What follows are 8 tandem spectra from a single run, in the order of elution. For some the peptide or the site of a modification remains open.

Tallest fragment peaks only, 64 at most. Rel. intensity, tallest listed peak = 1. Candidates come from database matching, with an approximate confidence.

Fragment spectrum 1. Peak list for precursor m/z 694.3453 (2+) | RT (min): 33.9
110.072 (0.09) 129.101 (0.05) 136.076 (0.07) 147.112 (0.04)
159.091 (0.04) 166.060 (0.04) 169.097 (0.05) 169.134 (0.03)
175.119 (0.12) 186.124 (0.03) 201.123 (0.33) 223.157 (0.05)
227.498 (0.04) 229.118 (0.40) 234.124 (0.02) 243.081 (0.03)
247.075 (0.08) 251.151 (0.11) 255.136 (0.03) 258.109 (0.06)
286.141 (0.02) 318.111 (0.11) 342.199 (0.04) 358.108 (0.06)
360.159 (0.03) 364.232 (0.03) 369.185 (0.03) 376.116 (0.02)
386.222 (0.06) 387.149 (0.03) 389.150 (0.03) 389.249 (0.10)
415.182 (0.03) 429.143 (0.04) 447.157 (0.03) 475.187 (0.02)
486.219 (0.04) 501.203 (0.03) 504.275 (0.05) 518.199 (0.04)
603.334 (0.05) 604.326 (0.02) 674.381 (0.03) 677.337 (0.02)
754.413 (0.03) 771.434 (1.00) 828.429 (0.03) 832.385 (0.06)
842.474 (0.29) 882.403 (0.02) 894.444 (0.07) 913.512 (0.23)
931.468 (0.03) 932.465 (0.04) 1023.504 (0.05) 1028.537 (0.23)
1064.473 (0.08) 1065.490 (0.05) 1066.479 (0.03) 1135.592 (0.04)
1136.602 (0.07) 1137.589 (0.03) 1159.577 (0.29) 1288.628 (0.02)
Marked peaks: int AP = 169.097, y1 = 175.119, a2 = 201.123, b2 = 229.118, int MD = 247.075, int DAA = 258.109, int AVD = 286.141, int MDA = 318.111, int EMD-H2O = 358.108, b3 = 360.159, int EMD = 376.116, y7++ = 386.222, int MDAA = 389.150, y3 = 389.249, int EMDA = 447.157, b4 = 475.187, y4 = 504.275, y6 = 674.381, y7-NH3 = 754.413, y7 = 771.434, y8 = 842.474, y9 = 913.512, y10 = 1028.537, y11 = 1159.577, y12 = 1288.628
Best candidate: VEMDAAPAVDLTR - 99%
Modified residues: none
Elemental formula: C58H98N16O21S
Monoisotopic mass: 1386.6813 Da

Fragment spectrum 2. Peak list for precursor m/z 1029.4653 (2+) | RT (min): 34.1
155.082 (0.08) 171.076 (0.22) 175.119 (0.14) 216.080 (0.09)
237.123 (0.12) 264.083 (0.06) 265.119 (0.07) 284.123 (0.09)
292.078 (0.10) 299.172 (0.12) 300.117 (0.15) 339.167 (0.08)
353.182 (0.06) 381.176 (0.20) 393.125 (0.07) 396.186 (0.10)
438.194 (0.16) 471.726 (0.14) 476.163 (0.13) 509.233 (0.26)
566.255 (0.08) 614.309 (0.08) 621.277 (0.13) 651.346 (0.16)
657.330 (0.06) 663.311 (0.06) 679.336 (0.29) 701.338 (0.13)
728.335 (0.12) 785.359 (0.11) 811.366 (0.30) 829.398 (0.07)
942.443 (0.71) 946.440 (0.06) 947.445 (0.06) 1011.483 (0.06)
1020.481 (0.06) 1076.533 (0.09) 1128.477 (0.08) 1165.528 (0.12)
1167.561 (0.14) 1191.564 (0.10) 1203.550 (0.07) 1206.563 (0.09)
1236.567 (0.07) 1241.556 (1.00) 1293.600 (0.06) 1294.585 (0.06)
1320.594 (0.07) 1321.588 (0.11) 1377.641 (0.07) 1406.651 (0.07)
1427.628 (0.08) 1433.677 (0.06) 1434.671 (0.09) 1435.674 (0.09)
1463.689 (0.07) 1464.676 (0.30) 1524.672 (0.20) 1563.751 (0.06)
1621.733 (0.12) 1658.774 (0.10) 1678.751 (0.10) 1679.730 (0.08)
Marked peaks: a2 = 264.083, b2 = 292.078, b3 = 393.125, b4-H2O = 476.163, y5 = 663.311, y9 = 1076.533, y10 = 1191.564, y11 = 1377.641, y12 = 1464.676, y13 = 1563.751
Best candidate: C[+57.0215]MTTVSWDGDKLEC[+57.0215]VQK with an M+1 precursor - 90%
Modified residues: carbamidomethylation on C1 and carbamidomethylation on C14
Elemental formula: C85H137N23O30S3
Monoisotopic mass: 2055.9064 Da

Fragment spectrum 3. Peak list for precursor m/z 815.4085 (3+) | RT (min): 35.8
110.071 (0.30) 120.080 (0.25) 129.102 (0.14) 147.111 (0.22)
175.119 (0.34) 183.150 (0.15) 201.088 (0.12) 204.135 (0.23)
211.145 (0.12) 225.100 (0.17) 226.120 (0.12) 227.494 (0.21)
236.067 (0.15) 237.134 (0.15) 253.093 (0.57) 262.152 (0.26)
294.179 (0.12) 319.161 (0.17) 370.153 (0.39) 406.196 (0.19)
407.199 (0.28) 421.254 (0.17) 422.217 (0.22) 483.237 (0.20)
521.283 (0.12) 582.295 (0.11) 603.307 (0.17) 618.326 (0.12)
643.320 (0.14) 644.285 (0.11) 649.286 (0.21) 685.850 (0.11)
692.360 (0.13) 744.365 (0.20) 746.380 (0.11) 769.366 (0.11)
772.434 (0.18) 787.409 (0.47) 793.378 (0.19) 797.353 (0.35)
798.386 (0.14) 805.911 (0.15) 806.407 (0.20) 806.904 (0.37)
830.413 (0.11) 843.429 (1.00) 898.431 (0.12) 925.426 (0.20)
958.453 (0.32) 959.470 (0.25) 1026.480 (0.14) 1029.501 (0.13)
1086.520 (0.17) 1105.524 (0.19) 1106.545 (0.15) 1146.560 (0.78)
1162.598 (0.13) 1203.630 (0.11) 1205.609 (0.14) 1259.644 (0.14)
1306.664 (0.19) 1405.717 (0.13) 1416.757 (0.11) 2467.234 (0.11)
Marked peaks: y1 = 175.119, b2 = 201.088, int PGA = 226.120, y2 = 262.152, b8++ = 422.217, b6-H2O = 582.295, y5 = 618.326, y7 = 746.380, b8 = 843.429, y9 = 958.453, y10 = 1029.501, y11 = 1086.520
Best candidate: AEAQSLRSLPTTTGADPGAQLDSR with an M+2 precursor - 70%; else AEAQ[+0.9840]SLRSLPTTTGADPGAQLDSR with an M+1 precursor - 20%
Either deamidation, or the instrument picked a heavier isotope.

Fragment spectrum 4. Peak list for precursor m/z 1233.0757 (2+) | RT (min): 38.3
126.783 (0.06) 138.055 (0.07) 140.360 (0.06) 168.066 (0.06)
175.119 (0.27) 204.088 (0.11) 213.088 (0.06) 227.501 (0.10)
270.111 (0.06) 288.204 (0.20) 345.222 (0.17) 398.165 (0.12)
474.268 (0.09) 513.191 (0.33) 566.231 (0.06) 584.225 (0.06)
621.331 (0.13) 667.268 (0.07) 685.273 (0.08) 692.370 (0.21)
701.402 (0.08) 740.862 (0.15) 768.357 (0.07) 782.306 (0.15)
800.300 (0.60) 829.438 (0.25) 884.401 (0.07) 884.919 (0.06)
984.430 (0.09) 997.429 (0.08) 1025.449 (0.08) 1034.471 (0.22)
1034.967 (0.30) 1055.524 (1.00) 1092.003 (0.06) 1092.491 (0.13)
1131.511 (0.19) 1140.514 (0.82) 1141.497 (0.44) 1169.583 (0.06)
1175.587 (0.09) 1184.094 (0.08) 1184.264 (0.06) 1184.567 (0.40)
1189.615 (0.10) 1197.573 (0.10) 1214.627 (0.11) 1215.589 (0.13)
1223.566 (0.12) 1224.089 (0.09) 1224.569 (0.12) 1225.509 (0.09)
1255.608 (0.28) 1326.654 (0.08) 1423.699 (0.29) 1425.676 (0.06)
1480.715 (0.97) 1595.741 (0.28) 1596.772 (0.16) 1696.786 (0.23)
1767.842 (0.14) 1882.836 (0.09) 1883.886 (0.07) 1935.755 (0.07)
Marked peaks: y1 = 175.119, int PN[+0.9840] = 213.088, int PN[+0.9840]G = 270.111, y2 = 288.204, y3 = 345.222, int PN[+0.9840]GQ = 398.165, y4 = 474.268, int PN[+0.9840]GQD = 513.191, y5 = 621.331, y6 = 692.370, y14++ = 740.862, b8 = 768.357, y7 = 829.438, y17++ = 884.401, b10 = 984.430, y19-NH3++ = 997.429, y20-H2O++ = 1025.449, y20++ = 1034.471, y20++ isotope = 1034.967, y9 = 1055.524, y21++ = 1092.003, y22-H2O++ = 1131.511, y22++ = 1140.514, y10 = 1184.567, parent-H2O++ = 1223.566, y11 = 1255.608, y12 = 1326.654, y13 = 1423.699, y14 = 1480.715, y15 = 1595.741, y16 = 1696.786, y17 = 1767.842, y18 = 1882.836
Best candidate: ALPN[+0.9840]GQDATDGPAAEPEHAFEGLR with an M+1 precursor - 85%; else something else - 15%
Modified residues: deamidation on N4
Elemental formula: C105H158N30O39
Monoisotopic mass: 2463.1302 Da

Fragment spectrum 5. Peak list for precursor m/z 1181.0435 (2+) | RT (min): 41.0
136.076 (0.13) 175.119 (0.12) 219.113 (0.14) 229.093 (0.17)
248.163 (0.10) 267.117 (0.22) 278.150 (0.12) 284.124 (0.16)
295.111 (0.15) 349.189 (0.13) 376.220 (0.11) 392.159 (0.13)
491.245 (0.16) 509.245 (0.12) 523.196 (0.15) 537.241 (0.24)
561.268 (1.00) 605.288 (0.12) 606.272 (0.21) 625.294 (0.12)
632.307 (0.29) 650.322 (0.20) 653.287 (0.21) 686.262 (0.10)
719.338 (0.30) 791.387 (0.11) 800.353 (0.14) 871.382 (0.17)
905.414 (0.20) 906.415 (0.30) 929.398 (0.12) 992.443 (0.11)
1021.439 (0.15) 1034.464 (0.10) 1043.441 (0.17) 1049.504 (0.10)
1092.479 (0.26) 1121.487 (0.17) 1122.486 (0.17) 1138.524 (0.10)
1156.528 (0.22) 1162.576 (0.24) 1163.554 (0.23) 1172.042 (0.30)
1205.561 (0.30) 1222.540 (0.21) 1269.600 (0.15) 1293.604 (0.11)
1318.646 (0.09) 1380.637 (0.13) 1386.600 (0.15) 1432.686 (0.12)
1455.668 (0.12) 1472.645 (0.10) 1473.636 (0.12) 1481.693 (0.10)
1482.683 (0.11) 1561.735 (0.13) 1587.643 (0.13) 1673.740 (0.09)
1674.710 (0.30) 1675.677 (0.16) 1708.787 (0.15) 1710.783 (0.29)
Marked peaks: y2 = 248.163, y3 = 376.220, y4 = 491.245, y5 = 605.288, a6 = 625.294, b6 = 653.287, b13-H2O++ = 719.338, y7 = 791.387, b7 = 800.353, y8 = 906.415, b8 = 929.398, y9 = 1021.439, b9 = 1043.441, y10 = 1092.479, b10-H2O = 1138.524, b10 = 1156.528, parent-H2O++ = 1172.042, y11 = 1205.561, b11 = 1269.600, y12 = 1318.646, y13 = 1432.686, b13 = 1455.668, y14 = 1561.735, y15 = 1708.787
Best candidate: ELTDGHFENILADN[+0.9840]SVNDQTK - 90%; else ELTDGHFENILADNSVN[+0.9840]DQTK - 10%
Same sequence; the site is what is uncertain.
Modified residues: deamidation on N14
Elemental formula: C99H153N27O40
Monoisotopic mass: 2360.0768 Da

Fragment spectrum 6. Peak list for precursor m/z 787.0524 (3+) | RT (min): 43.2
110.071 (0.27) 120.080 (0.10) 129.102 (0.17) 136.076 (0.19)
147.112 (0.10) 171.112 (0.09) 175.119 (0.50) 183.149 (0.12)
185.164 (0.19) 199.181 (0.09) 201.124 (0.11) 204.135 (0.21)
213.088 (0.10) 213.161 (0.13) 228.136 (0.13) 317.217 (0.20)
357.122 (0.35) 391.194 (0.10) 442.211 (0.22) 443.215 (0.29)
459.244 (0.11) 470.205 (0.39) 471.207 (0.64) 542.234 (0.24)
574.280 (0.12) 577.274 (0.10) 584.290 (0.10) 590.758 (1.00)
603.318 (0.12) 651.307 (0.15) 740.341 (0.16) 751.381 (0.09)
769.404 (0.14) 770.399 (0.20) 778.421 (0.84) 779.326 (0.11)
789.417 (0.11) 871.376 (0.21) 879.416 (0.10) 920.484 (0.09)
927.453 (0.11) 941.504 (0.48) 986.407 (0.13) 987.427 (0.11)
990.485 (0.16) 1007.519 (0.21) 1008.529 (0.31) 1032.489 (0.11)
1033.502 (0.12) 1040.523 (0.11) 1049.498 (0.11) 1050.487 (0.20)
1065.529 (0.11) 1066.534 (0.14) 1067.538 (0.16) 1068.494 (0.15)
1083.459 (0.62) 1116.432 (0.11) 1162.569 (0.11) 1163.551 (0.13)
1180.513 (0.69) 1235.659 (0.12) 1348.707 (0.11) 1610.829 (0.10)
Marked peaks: immonium H = 110.071, immonium F = 120.080, y1-H2O = 129.102, immonium Y = 136.076, y1 = 147.112, b9++ = 590.758, y5 = 603.318, b12++ = 740.341, b7-NH3 = 871.376, y9 = 1065.529, y9 isotope = 1066.534, y9 2nd isotope = 1067.538, b9 = 1180.513
Best candidate: KVEQC[+57.0215]KDEYLADLYHFATK with an M+1 precursor - 40%; else something else - 60%

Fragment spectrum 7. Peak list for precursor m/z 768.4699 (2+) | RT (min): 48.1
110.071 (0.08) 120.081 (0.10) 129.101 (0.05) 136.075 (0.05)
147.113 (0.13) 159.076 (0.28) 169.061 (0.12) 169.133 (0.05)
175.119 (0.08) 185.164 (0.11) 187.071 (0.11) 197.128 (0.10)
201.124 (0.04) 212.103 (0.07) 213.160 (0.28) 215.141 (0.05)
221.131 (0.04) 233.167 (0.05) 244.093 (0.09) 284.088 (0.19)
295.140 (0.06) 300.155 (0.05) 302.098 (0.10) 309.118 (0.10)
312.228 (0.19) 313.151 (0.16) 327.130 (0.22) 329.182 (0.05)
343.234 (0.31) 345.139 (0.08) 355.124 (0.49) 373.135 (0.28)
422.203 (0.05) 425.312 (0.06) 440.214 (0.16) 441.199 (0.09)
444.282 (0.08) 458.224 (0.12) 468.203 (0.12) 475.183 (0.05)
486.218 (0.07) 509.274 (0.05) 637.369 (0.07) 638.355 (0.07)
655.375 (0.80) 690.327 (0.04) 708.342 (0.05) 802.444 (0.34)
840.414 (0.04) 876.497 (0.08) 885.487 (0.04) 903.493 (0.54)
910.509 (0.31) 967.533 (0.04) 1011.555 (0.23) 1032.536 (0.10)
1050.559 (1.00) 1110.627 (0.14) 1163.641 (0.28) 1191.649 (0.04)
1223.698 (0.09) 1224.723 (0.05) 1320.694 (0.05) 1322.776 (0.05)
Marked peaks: y1 = 175.119, a2 = 185.164, b2 = 213.160, b3 = 312.228, b4 = 425.312, y8 = 910.509, y9 = 1011.555, y10 = 1110.627, y11 = 1223.698, y12 = 1322.776
Best candidate: LVVLVTPQVSNPLR with an M+1 precursor - 90%
Modified residues: none
Elemental formula: C70H123N19O19
Monoisotopic mass: 1533.9243 Da

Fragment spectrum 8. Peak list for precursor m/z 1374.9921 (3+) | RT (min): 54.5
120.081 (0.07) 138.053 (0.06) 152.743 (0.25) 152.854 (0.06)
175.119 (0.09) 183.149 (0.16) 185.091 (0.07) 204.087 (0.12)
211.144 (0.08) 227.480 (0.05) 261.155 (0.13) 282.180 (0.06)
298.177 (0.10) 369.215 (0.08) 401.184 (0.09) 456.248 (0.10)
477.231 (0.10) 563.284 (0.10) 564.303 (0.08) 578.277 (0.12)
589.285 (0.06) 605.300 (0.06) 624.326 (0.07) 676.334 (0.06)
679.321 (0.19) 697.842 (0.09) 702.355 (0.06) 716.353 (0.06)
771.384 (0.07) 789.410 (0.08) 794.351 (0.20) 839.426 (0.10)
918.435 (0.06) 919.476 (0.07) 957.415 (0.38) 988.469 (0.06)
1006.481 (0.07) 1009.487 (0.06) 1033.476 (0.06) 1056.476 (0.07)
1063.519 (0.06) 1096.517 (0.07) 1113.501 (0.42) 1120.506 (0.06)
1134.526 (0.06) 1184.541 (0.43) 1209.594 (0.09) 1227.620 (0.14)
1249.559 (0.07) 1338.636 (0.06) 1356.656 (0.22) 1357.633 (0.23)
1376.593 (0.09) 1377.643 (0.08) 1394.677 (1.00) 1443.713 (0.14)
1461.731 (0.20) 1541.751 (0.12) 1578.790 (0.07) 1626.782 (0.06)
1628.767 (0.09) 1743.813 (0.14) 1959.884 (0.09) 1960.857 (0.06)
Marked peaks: immonium F = 120.081, int PL-CO = 183.149, b2 = 185.091, int PL = 211.144, y2 = 261.155, int PLA = 282.180, b3 = 298.177, b4 = 369.215, b5 = 456.248, y4 = 477.231, y5 = 578.277, b7 = 624.326, y6 = 679.321, y13++ = 697.842, y14++ = 771.384, y7 = 794.351, b9 = 839.426, y8 = 957.415, b11-H2O = 1009.487, y9 = 1056.476, b12-H2O = 1096.517, y10 = 1113.501, y11 = 1184.541, b13-H2O = 1209.594, b13 = 1227.620, b14-H2O = 1356.656, y13-NH3 = 1377.643, y13 = 1394.677, b15-H2O = 1443.713, b15 = 1461.731, y14 = 1541.751, y15 = 1628.767, y16 = 1743.813, y18 = 1959.884
Best candidate: SPLASPASQSTSLFSPSFSLGLSEDSFPIAGVYDTTTDNK with an M+1 precursor - 99%
Modified residues: none
Elemental formula: C182H277N43O66
Monoisotopic mass: 4120.9641 Da

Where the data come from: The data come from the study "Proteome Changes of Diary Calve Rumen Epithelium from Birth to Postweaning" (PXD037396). The sample was sourced from Bos taurus. The study follows how the rumen epithelium of dairy calves changes in protein make-up from birth to after weaning. Male Holstein calves were sampled at day 0, 30, 60 and 90 of age, five per age. Their rumen epithelium was profiled by label-free shotgun proteomics. Experimental condition: strain: Holstein; material: rumen epithelium. The sample was digested using trypsin. Instrument = Q Exactive HF; fragmentation = HCD.